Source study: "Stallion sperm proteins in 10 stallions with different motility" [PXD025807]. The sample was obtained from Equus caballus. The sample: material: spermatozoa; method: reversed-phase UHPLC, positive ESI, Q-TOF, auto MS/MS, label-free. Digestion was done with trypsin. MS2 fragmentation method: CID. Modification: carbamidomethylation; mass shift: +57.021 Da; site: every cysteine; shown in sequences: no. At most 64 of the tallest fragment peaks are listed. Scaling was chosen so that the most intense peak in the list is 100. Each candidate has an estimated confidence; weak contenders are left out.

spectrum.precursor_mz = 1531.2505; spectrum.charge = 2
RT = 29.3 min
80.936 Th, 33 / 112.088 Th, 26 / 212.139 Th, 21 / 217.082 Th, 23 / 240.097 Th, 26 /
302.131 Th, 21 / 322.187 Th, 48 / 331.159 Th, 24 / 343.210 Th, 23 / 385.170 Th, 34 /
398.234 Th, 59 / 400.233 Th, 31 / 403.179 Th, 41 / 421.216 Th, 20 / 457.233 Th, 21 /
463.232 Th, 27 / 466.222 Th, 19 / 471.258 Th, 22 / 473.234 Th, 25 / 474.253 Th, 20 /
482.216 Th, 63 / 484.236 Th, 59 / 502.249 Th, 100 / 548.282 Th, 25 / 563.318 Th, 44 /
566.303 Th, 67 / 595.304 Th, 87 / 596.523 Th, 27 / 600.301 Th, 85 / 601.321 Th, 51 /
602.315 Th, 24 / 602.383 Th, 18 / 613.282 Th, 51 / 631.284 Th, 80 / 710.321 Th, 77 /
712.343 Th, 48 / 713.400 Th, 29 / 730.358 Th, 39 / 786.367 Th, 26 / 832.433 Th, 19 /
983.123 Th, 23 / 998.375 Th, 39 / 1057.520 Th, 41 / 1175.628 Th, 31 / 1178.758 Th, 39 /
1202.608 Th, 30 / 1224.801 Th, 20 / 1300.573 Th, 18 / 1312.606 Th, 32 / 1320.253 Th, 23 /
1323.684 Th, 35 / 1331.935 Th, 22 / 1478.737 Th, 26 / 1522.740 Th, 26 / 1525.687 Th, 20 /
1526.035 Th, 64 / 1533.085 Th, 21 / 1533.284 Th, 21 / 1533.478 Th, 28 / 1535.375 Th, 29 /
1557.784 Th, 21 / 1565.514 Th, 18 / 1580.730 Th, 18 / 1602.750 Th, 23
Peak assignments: 343.21 y3 +APR | 400.23 y4 +G | 471.26 y5 +A | 600.30 y6 +E | 713.40 y7 +I | 331.16 b4 | 1202.61 b13 | 1478.74 b15 +YL | 832.43 y8-H2O | 1522.74 prec-NH3++ | 112.09 Imm-R-NH3
Assignment: SVGSPFVVEATGAYLSLEETSSHIEAGAPR
Est. probability: 0.90
Monoisotopic mass: 3060.5040 Da; Precursor error: -5.7 ppm; Neutral mass: 3060.486 Da